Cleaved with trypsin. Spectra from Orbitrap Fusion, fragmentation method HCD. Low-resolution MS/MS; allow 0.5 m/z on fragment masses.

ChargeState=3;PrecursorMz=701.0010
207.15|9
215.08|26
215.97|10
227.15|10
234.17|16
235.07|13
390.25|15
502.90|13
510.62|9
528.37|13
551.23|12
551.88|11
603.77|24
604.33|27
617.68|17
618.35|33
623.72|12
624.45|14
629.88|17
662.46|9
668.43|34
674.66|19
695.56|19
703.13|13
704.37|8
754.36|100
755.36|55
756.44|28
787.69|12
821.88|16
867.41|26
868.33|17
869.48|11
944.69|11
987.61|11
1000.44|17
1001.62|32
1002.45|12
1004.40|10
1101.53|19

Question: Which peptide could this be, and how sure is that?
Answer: VDEDGKEINPHIPEYMSK (99%)

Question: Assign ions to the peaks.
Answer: 234.17 (y2), 528.37 (y4), 754.36 (y6), 867.41 (y7), 1004.40 (y8), 502.90 (y8++), 1101.53 (y9), 551.23 (y9++), 821.88 (y14++), 629.88 (y16+++), 1001.62 (y17++), 668.43 (y17+++), 215.08 (b2), 1000.44 (b9), 617.68 (b11++), 674.66 (b12++), 787.69 (b14++), 755.36 (y6 isotope), 868.33 (y7 isotope)